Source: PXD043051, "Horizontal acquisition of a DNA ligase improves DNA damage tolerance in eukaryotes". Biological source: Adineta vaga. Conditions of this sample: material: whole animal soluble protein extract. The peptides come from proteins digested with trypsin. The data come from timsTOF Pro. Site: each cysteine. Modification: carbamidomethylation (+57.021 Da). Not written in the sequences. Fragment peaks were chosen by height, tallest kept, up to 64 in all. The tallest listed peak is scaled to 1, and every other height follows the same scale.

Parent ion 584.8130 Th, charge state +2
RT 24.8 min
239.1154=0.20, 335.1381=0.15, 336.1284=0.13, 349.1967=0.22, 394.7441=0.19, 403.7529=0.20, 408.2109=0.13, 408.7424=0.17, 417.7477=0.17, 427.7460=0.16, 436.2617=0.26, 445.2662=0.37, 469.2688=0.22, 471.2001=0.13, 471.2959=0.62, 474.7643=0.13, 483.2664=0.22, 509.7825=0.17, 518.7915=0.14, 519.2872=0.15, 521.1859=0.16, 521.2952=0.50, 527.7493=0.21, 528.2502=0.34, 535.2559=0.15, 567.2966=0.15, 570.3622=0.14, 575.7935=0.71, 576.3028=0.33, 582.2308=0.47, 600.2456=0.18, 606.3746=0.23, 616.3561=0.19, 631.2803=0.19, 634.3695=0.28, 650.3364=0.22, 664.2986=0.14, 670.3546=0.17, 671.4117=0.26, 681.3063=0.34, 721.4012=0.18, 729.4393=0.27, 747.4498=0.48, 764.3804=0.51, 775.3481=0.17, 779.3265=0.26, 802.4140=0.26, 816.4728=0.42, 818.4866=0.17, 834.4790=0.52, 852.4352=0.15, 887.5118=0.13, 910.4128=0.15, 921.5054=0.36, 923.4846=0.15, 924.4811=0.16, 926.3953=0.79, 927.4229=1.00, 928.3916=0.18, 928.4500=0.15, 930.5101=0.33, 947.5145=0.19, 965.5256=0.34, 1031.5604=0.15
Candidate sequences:
1. HTKPGLLSMAN: 0.99
Mods: none
Formula: C50H85N15O15S
Calculated mass: 1167.6070 Da
Precursor error: +3.8 ppm
Cleavages seen: 8 of 10
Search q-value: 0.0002
Termini: one end was not made by the enzyme
Order not fixed by the main ion series: P4-L6
Annotated peaks: 239.1154 is b2, 335.1381 is y3, 349.1967 is b3-18, 408.7424 is b8-18^2, 417.7477 is b8^2, 483.2664 is b9^2, 509.7825 is b10-18^2, 518.7915 is b10^2, 535.2559 is y5, 576.3028 is prec-17^2, 606.3746 is a6, 616.3561 is b6-18, 634.3695 is b6, 729.4393 is b7-18, 747.4498 is b7, 802.4140 is y8, 816.4728 is b8-18, 834.4790 is b8, 930.5101 is y9, 947.5145 is b9-18, 965.5256 is b9, 1031.5604 is y10